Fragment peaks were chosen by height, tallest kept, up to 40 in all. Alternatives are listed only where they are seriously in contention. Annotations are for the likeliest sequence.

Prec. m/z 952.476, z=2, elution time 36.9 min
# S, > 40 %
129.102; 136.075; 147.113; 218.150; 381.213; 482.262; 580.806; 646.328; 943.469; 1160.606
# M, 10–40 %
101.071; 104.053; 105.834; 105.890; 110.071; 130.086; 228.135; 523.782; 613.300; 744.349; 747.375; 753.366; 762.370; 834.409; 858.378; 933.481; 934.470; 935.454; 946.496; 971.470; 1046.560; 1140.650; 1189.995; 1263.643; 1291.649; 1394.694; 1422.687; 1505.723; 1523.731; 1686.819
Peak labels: 147.11: y1+ +K | 218.15: y2+ +A | 381.21: y3+ +Y | 482.26: y4+ +T | 613.30: y5+ +M | 744.35: y6+ +M | 858.38: y7+ +N | 971.47: y8+ +L | 747.38: b6+ | 834.41: b7+ +S | 933.48: b8+ +V | 1046.56: b9+ +L | 523.78: b9++ | 1160.61: b10+ +N | 580.81: b10++ | 1291.65: b11+ +M | 646.33: b11++ | 1422.69: b12+ +M | 1523.73: b13+ +T | 762.37: b13++ | 1686.82: b14+ +Y | 129.10: y1-H2O+ | 130.09: y1-NH3+ | 1505.72: b13-H2O+ | 753.37: b13-H2O++ | 101.07: a1+ | 1394.69: a12+ | 943.47: prec-H2O++ | 228.14: LN internal | 104.05: imm. M | 136.08: imm. Y
Sequences that fit:
1. QRAVYESVLNMMTYAK, 99%
Modified residues: none; Calculated mass: 1902.9332 Da; Matched intensity: 86%; Cleavages seen: 10 of 15; Protein: Xaa-Pro aminopeptidase (Amuc_1106, B2UR47); Protein positions: 287-302; Observed mass: 1902.937 Da

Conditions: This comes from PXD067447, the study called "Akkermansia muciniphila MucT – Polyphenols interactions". The specimen is from Akkermansia muciniphila ATCC BAA-835. The sample: strain: MucT (ATCC BAA-835); material: cells; medium: basal medium; treatment: vehicle control; time: 21 h. The digestion used trypsin. MS2 spectra: HCD, acquired on Orbitrap Exploris 480.